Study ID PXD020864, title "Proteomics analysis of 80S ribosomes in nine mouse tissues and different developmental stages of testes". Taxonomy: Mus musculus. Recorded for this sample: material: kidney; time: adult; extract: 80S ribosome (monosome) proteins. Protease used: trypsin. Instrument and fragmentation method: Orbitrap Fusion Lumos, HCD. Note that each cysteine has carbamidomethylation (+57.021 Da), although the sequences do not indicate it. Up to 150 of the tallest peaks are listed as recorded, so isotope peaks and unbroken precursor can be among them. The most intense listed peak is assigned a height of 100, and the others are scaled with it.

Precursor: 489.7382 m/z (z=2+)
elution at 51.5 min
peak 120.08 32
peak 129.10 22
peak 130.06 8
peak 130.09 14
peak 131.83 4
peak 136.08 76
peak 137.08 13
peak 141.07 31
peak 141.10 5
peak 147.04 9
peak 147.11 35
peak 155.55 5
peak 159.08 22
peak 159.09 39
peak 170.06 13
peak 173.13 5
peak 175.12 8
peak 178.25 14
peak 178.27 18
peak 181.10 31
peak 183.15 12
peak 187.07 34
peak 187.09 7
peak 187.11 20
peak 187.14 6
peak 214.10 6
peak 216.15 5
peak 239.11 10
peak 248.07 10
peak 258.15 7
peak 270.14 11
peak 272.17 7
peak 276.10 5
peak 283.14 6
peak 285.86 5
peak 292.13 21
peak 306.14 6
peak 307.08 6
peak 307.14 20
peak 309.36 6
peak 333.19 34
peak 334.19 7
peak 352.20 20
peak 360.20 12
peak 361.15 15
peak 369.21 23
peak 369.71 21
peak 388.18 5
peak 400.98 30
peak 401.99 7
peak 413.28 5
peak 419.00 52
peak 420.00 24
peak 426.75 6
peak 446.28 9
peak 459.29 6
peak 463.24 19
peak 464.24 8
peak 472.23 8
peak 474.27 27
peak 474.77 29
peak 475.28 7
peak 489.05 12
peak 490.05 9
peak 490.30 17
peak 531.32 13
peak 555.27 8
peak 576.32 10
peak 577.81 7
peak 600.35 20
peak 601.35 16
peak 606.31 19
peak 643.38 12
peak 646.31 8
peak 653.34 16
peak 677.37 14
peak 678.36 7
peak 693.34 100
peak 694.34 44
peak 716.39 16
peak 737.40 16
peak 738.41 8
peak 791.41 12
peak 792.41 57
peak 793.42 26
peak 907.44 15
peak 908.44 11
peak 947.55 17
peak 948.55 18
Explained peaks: 147.11 y(1), 333.19 y(2), 446.28 y(3), 606.31 y(4), 693.34 y(5), 792.41 y(6), 907.44 y(7), 187.07 b(2), 129.10 y(1)-H2O, 130.09 y(1)-NH3, 159.08 a(2), 258.15 a(3), 361.15 internal SCL, 159.09 imm(W), 334.19 y(2) isotope, 694.34 y(5) isotope, 793.42 y(6) isotope, 908.44 y(7) isotope
ID: ADVSCLWK
Assignment confidence: 99%
Also possible: none
Modifications: only the fixed ones | Molecular formula: C43H67N11O13S | Explained intensity: 34% | Bond coverage: 7 of 7 | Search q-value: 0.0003 | From protein: Superkiller complex protein 3 (Skic3, F8VPK0) | Protein's organism: Mus musculus
Likely also present: THLPGFVEQAGALK/3 at m/z 489.94, with 239.11 b(2), 352.20 b(3), 459.29 y(5), 653.34 b(6), 716.39 y(7)